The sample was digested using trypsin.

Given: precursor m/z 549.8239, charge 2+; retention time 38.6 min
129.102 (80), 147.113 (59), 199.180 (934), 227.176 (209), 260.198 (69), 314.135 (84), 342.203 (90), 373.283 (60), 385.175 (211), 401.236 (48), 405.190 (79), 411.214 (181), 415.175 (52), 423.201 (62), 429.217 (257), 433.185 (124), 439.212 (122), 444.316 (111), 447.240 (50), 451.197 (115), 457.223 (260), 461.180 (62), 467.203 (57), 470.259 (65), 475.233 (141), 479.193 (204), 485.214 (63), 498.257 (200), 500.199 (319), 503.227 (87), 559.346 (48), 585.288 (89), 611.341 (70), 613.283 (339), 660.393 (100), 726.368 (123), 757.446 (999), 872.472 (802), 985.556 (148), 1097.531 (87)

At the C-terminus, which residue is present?
K, lysine.

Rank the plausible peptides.
IIDPTDAIIK
Confidence: 0.99

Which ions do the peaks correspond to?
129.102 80 y1-H2O
147.113 59 y1
199.180 934 a2
227.176 209 b2
260.198 69 y2
314.135 84 int(DPT)
342.203 90 b3
373.283 60 y3
385.175 211 int(PTDA)
401.236 48 ?
405.190 79 ?
411.214 181 ?
415.175 52 ?
423.201 62 ?
429.217 257 ?
433.185 124 ?
439.212 122 ?
444.316 111 y4
447.240 50 ?
451.197 115 ?
457.223 260 ?
461.180 62 ?
467.203 57 ?
470.259 65 ?
475.233 141 ?
479.193 204 ?
485.214 63 ?
498.257 200 int(PTDAI)
500.199 319 ?
503.227 87 ?
559.346 48 y5
585.288 89 ?
611.341 70 int(PTDAII)
613.283 339 ?
660.393 100 y6
726.368 123 b7
757.446 999 y7
872.472 802 y8
985.556 148 y9
1097.531 87 ?

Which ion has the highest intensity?
Assignment for m/z 757.446: y7, i.e. the last 7 residues (PTDAIIK), charge 1+.

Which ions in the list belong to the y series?
y1, y2, y3, y4, y5, y6, y7, y8 and y9.